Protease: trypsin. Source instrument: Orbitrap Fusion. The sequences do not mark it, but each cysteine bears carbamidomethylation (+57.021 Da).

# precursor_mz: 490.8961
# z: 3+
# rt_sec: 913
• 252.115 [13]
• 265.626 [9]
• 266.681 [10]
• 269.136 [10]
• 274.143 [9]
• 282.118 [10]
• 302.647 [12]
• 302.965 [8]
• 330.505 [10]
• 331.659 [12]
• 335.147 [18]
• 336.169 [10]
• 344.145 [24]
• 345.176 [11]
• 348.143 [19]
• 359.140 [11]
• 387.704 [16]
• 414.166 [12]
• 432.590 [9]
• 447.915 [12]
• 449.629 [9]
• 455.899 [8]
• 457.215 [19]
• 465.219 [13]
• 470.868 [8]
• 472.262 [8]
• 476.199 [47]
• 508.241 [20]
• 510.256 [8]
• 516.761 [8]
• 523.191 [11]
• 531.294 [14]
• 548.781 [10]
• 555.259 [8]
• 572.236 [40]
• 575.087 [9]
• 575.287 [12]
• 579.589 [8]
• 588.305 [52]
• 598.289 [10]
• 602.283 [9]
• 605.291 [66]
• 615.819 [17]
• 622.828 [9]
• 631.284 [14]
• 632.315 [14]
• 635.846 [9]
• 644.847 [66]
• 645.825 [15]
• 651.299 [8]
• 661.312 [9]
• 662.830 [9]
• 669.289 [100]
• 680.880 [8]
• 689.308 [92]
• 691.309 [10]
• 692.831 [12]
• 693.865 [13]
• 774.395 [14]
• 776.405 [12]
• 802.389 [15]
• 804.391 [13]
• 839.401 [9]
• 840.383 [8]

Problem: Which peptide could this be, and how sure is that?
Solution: SHHNVGGLPDYM(+15.99)K (confidence 99%)

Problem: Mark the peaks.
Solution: [(335.147, "y5++"), (344.145, "b3-H2O+"), (457.215, "y3+"), (476.199, "b4+"), (508.241, "y4-CH4SO+"), (555.259, "y10++"), (572.236, "y4+"), (605.291, "y5-CH4SO+"), (661.312, "a7+"), (669.289, "y5+"), (689.308, "b7+"), (774.395, "a8+"), (802.389, "b8+"), (839.401, "y7+")]

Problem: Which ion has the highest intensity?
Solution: Peak at m/z 669.289, assigned y5+: the last 5 residues (PDYMK), charge 1+.

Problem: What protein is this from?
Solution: GMP synthase [glutamine-hydrolyzing] (guaA, A0A1G5E7M4, Flavobacterium anhuiense), residues 341 to 353.

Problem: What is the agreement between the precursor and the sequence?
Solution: Compared with the calculated m/z (490.8980), the error amounts to -3.9 ppm.